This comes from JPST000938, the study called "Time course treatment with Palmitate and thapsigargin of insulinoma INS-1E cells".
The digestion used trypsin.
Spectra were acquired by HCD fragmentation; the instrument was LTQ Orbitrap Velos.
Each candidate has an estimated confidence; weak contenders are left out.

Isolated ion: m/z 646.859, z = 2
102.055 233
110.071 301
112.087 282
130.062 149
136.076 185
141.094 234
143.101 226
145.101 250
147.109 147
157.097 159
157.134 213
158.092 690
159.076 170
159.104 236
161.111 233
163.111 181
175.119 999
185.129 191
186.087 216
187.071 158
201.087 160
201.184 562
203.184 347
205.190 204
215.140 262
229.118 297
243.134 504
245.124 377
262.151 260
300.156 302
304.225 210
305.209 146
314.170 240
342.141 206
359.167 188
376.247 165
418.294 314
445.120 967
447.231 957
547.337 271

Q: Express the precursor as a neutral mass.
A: The calculation (m/z − 1.00728) × 2 returns 1291.703 Da.

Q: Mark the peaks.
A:
y1 175.12
y2 262.15
y4 447.23
b1 418.29
b2 547.34
y1-NH3 158.09
y2-NH3 245.12
y3-NH3 359.17
int. ALD 300.16
int. EAL 314.17
Imm-E 102.06
Imm-R-NH3 112.09
cleaved tag 305.21

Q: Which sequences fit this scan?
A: [+304.2054]-LEALDANSR
Confidence in the match: 99%
Other candidates: -

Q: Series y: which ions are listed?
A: y1, y2 and y4.